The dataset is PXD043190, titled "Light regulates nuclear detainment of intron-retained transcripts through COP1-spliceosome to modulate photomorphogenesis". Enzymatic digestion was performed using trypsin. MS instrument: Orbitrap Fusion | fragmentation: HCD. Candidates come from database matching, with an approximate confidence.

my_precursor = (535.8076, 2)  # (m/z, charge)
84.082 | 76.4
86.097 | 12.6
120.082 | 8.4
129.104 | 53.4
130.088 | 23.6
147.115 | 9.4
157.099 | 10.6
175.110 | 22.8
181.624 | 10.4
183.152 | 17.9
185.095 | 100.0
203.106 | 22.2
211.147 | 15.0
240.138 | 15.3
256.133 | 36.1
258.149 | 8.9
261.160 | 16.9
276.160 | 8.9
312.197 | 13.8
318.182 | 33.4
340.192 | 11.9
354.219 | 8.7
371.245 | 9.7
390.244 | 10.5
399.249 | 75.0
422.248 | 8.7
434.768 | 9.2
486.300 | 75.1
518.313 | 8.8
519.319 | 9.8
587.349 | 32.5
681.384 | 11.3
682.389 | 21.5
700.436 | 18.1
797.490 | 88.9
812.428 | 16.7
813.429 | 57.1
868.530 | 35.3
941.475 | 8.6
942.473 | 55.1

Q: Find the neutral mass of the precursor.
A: Computed: 1069.601 Da. Method: (m/z − 1.00728) × 2.

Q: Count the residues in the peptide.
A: 10 residues in total.

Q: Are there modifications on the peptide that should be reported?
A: No.

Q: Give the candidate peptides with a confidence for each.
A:
1) TTAPLTPIEK (prob. 99%)

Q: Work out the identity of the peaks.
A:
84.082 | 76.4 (immonium K-NH3)
86.097 | 12.6 (immonium L/I)
120.082 | 8.4 (unknown)
129.104 | 53.4 (y1-H2O)
130.088 | 23.6 (y1-NH3)
147.115 | 9.4 (y1)
157.099 | 10.6 (unknown)
175.110 | 22.8 (a2)
181.624 | 10.4 (unknown)
183.152 | 17.9 (int. PL-CO)
185.095 | 100.0 (b2-H2O)
203.106 | 22.2 (b2)
211.147 | 15.0 (int. PL)
240.138 | 15.3 (unknown)
256.133 | 36.1 (b3-H2O)
258.149 | 8.9 (y2-H2O)
261.160 | 16.9 (unknown)
276.160 | 8.9 (y2)
312.197 | 13.8 (int. PLT)
318.182 | 33.4 (unknown)
340.192 | 11.9 (int. PIE)
354.219 | 8.7 (unknown)
371.245 | 9.7 (unknown)
390.244 | 10.5 (y7-H2O++)
399.249 | 75.0 (y7++)
422.248 | 8.7 (unknown)
434.768 | 9.2 (y8++)
486.300 | 75.1 (y4)
518.313 | 8.8 (unknown)
519.319 | 9.8 (unknown)
587.349 | 32.5 (y5)
681.384 | 11.3 (unknown)
682.389 | 21.5 (b7)
700.436 | 18.1 (y6)
797.490 | 88.9 (y7)
812.428 | 16.7 (unknown)
813.429 | 57.1 (unknown)
868.530 | 35.3 (y8)
941.475 | 8.6 (unknown)
942.473 | 55.1 (unknown)

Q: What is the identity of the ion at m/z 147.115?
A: The annotation at m/z 147.115 is y1, which stands for the last residue (K), charge 1+.

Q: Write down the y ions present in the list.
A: y1, y2, y4, y5, y6, y7 and y8.

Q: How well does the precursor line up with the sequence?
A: Using the theoretical m/z of 535.8082, one obtains an error of -1.2 ppm.

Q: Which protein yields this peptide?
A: Protein TIC 62, chloroplastic (TIC62, Q8H0U5), residues 312 to 321; the same sequence is also encoded elsewhere (other genes: 4).